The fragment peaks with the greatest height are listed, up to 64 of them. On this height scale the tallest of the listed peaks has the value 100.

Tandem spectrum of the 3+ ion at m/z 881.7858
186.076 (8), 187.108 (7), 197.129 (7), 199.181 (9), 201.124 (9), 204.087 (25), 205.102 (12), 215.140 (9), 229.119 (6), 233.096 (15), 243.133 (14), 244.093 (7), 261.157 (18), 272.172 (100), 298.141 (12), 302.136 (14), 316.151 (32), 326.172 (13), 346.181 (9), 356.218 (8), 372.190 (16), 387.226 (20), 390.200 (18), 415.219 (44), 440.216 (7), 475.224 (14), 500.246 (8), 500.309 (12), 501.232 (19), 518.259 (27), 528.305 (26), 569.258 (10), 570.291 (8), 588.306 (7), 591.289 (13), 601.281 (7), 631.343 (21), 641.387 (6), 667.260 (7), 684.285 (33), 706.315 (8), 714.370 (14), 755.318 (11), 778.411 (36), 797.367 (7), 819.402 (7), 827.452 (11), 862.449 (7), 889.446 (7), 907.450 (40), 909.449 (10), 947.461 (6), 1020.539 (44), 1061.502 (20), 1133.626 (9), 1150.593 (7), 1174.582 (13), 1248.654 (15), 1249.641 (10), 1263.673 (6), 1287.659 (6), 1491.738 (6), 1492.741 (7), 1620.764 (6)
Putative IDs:
  LSDVIIDAPVENEDIIEFLQENK, 99%
Modifications: none
Formula: C117H187N27O42
Mass error: +1.1 ppm
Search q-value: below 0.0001
Observed mass: 2642.336 Da
Order taken from the database: L1-S2, D7-A8, P9-E11, N12-E13, N22-K23
Assigned peaks: b4 415.219, y8 1020.539, y7 907.450, y6 778.411, int. PVENED 684.285, b3 316.151, y4 518.259, b5 528.305, y5 631.343, a4 387.226, y4-NH3 501.232, y2 261.157, y3 390.200, y3-H2O 372.190, y10 1248.654, int. IE 243.133, int. SDV 302.136, int. PVE 326.172, b3-H2O 298.141, a5 500.309, b8 827.452, b12-NH3 1249.641, int. PVENE 569.258, b2 201.124, int. IE-CO 215.140, y9 1133.626, y4-H2O 500.246, int. IIE 356.218, y12 M+1 1492.741, int. PVEN 440.216, int. PV 197.129, y7-H2O 889.446, int. EN 244.093, y12 1491.738, int. ID 229.119, b6 641.387

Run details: Cleavage enzyme: trypsin. The technique used to fragment the peptides was HCD.